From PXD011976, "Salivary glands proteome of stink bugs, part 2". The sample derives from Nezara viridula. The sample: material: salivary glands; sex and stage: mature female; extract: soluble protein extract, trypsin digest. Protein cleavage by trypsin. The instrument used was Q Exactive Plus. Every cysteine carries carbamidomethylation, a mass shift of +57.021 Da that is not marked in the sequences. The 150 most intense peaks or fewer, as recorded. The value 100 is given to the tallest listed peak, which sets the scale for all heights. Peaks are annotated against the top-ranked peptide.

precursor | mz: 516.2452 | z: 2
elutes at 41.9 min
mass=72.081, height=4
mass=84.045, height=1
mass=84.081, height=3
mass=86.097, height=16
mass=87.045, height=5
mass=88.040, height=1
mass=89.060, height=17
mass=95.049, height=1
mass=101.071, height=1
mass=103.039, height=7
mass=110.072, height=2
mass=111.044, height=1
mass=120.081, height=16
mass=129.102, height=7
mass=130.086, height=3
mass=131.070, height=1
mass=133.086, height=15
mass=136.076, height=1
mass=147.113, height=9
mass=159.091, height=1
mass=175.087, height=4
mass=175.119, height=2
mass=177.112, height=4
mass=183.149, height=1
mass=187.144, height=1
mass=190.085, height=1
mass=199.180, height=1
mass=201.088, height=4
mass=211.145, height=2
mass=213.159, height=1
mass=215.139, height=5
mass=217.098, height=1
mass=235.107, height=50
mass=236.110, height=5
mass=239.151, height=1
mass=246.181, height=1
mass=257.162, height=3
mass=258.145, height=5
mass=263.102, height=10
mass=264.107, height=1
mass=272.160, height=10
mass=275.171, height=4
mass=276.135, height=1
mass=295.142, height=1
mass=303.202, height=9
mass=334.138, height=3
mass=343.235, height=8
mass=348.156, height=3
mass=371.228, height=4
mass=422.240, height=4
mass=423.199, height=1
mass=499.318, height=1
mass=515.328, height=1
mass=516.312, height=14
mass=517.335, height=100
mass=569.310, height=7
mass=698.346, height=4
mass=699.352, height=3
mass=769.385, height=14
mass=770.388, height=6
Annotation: y1 +K = 147.11; y2 +Q = 275.17; y3 +F = 422.24; y4 +F = 569.31; y5 +E = 698.35; y6 +A = 769.39; b2 +DF = 263.10; b3 +A = 334.14; y1-H2O = 129.10; y1-NH3 = 130.09; y2-H2O = 257.16; y2-NH3 = 258.15; a1 = 88.04; a2 = 235.11; internal AE = 201.09; internal FQ = 276.14; internal FF = 295.14; internal FAE = 348.16; internal FFQ = 423.20; imm. E-H2O = 84.05; imm. K-NH3 = 84.08; imm. Q = 101.07; imm. F = 120.08; a2 M+1 = 236.11; b2 M+1 = 264.11; y5 M+1 = 699.35; y6 M+1 = 770.39
Call: DFAEFFQK [confident, 99%]
Mods: none | Elemental formula: C50H66N10O14 | Calculated monoisotopic mass: 1030.4760 Da | Precursor mass error: -0.1 ppm | Intensity explained: 41% | Residues the ladder does not order: D1-F2